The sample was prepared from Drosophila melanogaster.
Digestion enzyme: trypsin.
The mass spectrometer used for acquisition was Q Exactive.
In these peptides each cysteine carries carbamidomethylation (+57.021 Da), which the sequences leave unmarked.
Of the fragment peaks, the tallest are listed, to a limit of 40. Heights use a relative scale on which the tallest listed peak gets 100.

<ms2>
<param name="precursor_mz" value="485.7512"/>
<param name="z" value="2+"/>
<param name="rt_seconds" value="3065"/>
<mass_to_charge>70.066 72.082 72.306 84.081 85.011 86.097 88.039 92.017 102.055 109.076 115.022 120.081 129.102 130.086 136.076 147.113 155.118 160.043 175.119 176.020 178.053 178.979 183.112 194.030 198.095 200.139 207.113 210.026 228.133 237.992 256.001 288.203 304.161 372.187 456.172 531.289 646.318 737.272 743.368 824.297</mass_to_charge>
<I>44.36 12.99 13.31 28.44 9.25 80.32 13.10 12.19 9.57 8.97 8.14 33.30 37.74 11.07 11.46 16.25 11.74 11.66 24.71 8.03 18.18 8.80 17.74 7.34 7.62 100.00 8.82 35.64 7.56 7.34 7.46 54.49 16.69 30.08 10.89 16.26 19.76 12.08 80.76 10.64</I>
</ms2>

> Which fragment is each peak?
mz,ion
70.07,imm. P
86.10,imm. L/I
88.04,imm. D
175.12,y1
200.14,a2
228.13,b2
288.20,y2
372.19,y6++
456.17,int. PDQD
531.29,y4
646.32,y5
743.37,y6

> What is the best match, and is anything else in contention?
1) NLPDQDIR | 99%

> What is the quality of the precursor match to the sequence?
The computed m/z is 485.7513; the error is therefore -0.1 ppm.

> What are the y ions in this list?
y1, y2, y4, y5 and y6.

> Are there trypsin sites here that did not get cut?
There are none.

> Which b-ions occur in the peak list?
b2.